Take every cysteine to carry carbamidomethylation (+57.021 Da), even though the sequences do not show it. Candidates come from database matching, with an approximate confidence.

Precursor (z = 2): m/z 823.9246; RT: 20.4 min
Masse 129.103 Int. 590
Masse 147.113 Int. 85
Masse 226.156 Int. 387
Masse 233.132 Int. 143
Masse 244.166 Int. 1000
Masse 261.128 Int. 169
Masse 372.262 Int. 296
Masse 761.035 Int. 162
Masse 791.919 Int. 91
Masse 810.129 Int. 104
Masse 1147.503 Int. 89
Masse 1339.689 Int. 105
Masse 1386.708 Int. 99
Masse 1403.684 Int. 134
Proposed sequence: M(+15.99)LGKDEDENVKKPK
How sure: strong, 90%
Chemical formula: C69H119N19O25S; Mass error: +0.1 ppm; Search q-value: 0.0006; Protein: Nucleolar protein 14 (NOP14, P78316); Neutral mass: 1645.835 Da
Peak labels: 244.166: y_2 | 129.103: y_1-18 | 226.156: y_2-18 | 372.262: y_3 | 261.128: b_2 | 233.132: a_2 | 1403.684: b_12 | 1339.689: b_12-64 | 1386.708: y_12 | 1147.503: b_10 | 147.113: y_1

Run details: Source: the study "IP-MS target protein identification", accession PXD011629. Monoclonal antibodies were used to immunoprecipitate their target proteins from cell culture extracts, maize or zebrafish tissue lysates. The specific bands, identified by comparison with a negative antibody control on SDS-PAGE and Western blot, were excised and analysed by LC-MS/MS to identify the antigen. The sample: material: SDS-PAGE gel band of immunoprecipitate; treatment: immunoprecipitation with monoclonal antibody; extract: antibody pull-down, in-gel digest. The proteins underwent trypsin digestion. For these spectra the fragmentation method was HCD.